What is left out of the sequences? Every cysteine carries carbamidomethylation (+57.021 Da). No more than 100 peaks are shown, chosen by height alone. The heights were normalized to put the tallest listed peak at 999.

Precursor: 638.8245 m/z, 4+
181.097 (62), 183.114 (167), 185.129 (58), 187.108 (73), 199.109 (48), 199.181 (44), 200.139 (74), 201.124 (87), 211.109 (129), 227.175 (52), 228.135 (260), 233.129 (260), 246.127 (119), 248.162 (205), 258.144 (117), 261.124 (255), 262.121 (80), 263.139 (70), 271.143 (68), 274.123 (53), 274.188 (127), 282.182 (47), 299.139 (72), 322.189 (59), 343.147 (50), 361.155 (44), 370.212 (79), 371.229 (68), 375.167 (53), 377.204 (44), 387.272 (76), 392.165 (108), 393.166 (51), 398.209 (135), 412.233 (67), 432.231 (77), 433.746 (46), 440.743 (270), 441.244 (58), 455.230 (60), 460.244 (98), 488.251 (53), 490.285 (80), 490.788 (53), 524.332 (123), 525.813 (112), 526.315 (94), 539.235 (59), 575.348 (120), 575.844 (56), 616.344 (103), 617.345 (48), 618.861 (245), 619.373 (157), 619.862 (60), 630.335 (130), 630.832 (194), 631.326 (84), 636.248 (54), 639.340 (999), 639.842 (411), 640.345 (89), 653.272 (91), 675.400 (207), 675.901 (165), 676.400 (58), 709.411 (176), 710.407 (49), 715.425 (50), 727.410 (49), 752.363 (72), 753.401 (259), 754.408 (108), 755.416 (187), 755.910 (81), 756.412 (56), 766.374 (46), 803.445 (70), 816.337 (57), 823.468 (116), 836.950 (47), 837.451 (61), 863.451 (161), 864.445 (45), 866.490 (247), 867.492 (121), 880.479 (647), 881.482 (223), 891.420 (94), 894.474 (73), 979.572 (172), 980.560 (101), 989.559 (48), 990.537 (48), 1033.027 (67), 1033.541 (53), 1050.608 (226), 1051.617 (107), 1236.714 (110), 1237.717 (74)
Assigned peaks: 248.162 is y(2) +TK, 460.244 is y(4) +PD, 616.344 is y(5) +R, 753.401 is y(6) +H, 377.204 is y(6) 2+, 866.490 is y(7) +L, 433.746 is y(7) 2+, 979.572 is y(8) +I, 490.285 is y(8) 2+, 1050.608 is y(9) +A, 525.813 is y(9) 2+, 575.348 is y(10) 2+ +V, 1236.714 is y(11) +S, 618.861 is y(11) 2+, 675.400 is y(12) 2+ +L, 755.416 is y(13) 2+ +C, 836.950 is y(14) 2+ +Y, 1033.027 is y(17) 2+ +MFN, 228.135 is b(2) +IN, 488.251 is b(4) +PY, 766.374 is b(6) +MF, 211.109 is b(2)-NH3, 200.139 is a(2), 258.144 is int SVA, 343.147 is int CLS-H2O, 361.155 is int CLS, 371.229 is int LSVA, 375.167 is int NPY, 392.165 is int PYM, 539.235 is int PYMF, 816.337 is int PYMFNY, 393.166 is int PYM isotope, 490.788 is y(8) 2+ isotope, 526.315 is y(9) 2+ isotope, 617.345 is y(5) isotope, 675.901 is y(12) 2+ isotope, 676.400 is y(12) 2+ 2nd isotope, 754.408 is y(6) isotope, 755.910 is y(13) 2+ isotope, 756.412 is y(13) 2+ 2nd isotope, 837.451 is y(14) 2+ isotope, 867.492 is y(7) isotope, 1051.617 is y(9) isotope, 1237.717 is y(11) isotope
Peptide matches: {"INPYMFNYCLSVAILHRPDTK": "99%"}
Mods: only the fixed ones
Calculated monoisotopic mass: 2551.2716 Da
Bond coverage: 15 of 20
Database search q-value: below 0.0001
Precursor neutral mass: 2551.269 Da
Residues the ladder does not order: I1-N2, P3-Y4, M5-F6, P18-D19, T20-K21

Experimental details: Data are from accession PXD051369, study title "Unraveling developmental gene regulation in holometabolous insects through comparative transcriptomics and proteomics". The sample was taken from Bombyx mori. Sample details: material: whole animal; time: pupa, day 3 post-pupation; stage: pupa. The sample was digested using trypsin. Acquisition details: instrument Orbitrap Exploris 480, fragmentation HCD.